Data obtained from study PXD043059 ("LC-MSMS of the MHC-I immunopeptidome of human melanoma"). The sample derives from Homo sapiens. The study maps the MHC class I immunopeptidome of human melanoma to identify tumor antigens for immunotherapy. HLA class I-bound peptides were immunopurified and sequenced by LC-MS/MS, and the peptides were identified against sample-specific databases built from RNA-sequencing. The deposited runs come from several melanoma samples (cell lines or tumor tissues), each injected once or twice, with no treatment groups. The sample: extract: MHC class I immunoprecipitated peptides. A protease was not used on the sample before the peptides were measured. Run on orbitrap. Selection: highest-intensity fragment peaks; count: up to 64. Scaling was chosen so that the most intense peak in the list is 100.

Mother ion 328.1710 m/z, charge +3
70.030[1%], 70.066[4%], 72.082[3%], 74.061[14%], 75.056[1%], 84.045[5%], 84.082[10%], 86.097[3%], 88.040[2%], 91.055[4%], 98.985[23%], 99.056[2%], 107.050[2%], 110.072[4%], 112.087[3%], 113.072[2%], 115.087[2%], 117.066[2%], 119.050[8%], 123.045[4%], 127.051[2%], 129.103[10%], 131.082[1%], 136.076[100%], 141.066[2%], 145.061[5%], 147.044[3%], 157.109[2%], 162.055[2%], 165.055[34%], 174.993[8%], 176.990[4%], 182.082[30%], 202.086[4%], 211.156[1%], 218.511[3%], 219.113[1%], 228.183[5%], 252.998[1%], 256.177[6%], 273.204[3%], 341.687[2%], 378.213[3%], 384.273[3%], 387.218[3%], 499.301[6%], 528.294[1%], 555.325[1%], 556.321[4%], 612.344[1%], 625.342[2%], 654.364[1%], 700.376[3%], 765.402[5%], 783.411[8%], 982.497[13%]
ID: RVKDGSGTY, firm
PTMs: none | Elemental formula: C41H67N13O15 | Precursor mass error: +3.3 ppm | Share of listed intensity explained: 59% | Backbone bonds with an ion: 6 of 8 | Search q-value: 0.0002 | Species: Homo sapiens | Residues whose order the peaks leave open: R1-V2, S6-G7
Ion assignments: y1 182.082, b2 256.177, b3 384.273, b4 499.301, b5 556.321, b7 700.376, b6-H2O 625.342, b7-H2O^2+ 341.687, b8-H2O 783.411, a2 228.183, p 982.497, internal GS-CO 117.066, internal GS-H2O 127.051, internal GS 145.061, immonium V 72.082, immonium T 74.061, immonium K-NH3 84.082, immonium D 88.040, immonium R-NH3 112.087, immonium Y 136.076